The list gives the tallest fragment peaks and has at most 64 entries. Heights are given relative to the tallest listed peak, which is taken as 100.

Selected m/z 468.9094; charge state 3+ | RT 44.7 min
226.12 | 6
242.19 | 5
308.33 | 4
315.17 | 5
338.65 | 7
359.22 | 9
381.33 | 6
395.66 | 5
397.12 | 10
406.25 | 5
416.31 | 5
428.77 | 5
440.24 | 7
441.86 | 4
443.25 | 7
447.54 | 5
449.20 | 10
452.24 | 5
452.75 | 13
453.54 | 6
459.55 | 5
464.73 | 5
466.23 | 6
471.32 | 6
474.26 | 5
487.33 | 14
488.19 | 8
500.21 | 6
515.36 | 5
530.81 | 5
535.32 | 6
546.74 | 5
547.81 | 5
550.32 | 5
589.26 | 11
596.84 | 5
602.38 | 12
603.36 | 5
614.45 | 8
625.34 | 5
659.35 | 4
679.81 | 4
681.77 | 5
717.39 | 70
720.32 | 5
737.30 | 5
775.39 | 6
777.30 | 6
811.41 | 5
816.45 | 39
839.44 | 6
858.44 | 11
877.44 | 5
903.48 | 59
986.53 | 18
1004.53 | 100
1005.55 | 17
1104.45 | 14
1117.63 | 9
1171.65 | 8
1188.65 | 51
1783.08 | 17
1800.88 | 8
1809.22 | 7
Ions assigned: 487.33 (y4); 717.39 (y6); 816.45 (y7); 903.48 (y8); 452.24 (y8^2); 1004.53 (y9); 1117.63 (y10); 1188.65 (y11); 659.35 (y12^2); 986.53 (y9-18)
Potential peptides:
1. SEAITSVDDAIRK (prob. 90%)
Modified residues: none; Molecular formula: C58H101N17O23; Backbone bonds with an ion: 8 of 12; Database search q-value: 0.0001; Organism: Homo sapiens

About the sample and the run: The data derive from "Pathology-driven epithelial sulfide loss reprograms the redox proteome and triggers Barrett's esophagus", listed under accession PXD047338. Sample species: Homo sapiens. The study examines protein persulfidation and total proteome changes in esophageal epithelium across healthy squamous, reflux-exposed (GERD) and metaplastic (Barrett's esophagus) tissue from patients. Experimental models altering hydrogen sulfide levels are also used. Sample conditions: material: esophageal biopsy. Enzymatic digestion was performed using trypsin. Instrument: timsTOF Pro 2.